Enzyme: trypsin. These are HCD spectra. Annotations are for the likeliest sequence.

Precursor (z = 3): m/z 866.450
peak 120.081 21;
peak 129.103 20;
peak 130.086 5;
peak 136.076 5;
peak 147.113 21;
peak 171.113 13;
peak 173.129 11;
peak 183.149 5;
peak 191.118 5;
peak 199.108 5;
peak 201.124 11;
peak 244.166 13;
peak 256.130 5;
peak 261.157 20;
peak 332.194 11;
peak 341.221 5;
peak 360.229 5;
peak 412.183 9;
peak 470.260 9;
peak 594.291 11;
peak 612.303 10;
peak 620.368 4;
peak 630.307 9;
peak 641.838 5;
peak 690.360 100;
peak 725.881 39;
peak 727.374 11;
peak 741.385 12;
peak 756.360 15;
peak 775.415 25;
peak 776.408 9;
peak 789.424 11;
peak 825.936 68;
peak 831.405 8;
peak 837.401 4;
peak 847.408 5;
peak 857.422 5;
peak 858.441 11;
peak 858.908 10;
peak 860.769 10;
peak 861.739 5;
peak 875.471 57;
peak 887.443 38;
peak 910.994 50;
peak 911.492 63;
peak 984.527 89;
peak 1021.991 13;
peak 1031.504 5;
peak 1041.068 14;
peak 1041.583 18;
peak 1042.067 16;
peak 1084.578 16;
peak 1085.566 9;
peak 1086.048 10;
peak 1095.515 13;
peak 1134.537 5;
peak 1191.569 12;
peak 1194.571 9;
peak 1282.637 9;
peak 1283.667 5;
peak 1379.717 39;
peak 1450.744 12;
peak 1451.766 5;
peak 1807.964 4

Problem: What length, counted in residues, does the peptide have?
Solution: 27 residues in total.

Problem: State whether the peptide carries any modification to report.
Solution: No modification to report.

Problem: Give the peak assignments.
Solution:
120.08	imm. F
129.10	y1-H2O
130.09	y1-NH3
147.11	y1
171.11	int(AV)
173.13	int(SL-CO)
199.11	int(PT)
201.12	int(SL)
256.13	int(GPT)
261.16	y3
332.19	y4
412.18	b5-H2O
612.30	b7-H2O
630.31	b7
641.84	y13^2
690.36	y14^2
725.88	y15^2
756.36	y8-NH3
775.42	y16^2
789.42	y24^3
825.94	y17^2
860.77	prec-NH3^3
875.47	y18^2
910.99	y19^2
911.49	y19^2 iso1
984.53	y20^2
1041.07	y21^2
1084.58	y22^2
1379.72	y14
1450.74	y15
1451.77	b16-H2O

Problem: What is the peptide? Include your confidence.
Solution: SSGPTSLFAVTVAPPGARQGQQQAGGK (confidence 99%)